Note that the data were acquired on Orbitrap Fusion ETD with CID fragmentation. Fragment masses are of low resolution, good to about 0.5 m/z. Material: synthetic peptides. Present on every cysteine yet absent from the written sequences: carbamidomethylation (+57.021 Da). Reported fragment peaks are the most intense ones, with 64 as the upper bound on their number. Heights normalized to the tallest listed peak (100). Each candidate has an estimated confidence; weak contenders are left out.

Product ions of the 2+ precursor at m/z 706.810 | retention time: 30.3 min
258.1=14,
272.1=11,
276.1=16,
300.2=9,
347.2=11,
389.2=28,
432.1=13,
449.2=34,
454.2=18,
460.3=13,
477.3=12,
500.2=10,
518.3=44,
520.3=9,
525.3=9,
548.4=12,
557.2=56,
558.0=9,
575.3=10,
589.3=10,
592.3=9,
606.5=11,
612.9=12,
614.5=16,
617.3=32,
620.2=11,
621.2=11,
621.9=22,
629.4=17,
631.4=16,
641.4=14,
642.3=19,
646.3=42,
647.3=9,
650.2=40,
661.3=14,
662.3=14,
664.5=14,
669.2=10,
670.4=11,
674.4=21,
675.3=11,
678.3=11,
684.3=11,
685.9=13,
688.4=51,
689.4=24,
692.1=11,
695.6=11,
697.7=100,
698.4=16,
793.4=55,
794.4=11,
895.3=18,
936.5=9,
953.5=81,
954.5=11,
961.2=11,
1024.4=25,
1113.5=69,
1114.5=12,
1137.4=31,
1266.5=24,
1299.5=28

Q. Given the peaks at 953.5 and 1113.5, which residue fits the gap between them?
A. Subtraction gives 160.0, which matches the residue mass of cysteine (C) with carbamidomethylation (160.0).

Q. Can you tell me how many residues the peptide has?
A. Residue count: 11.

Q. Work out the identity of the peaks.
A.
  258.1 y2-H2O
  272.1 a3
  276.1 y2
  300.2 b3
  389.2 y3
  460.3 b4
  477.3 y7 2+
  500.2 y4-H2O
  518.3 y4
  557.2 y8 2+
  620.2 b5
  621.9 y9 2+
  646.3 y5
  647.3 y5 isotope
  650.2 y10 2+
  697.7 precursor-H2O 2+
  793.4 y6
  794.4 y6 isotope
  895.3 b7
  953.5 y7
  954.5 y7 isotope
  1024.4 b8
  1113.5 y8
  1114.5 y8 isotope
  1137.4 b9
  1266.5 b10
  1299.5 y10

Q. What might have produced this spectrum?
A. IGECCFQEIEK (confidence 0.99)

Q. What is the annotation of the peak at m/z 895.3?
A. The ion observed at m/z 895.3 is b7. It represents the first 7 residues (IGECCFQ), charge 1+.

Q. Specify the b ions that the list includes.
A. b3, b4, b5, b7, b8, b9 and b10.

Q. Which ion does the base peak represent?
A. m/z 697.7 = precursor-H2O 2+; the whole peptide after loss of water.

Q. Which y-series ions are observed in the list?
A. y2, y3, y4, y5, y6, y7, y8, y9 and y10.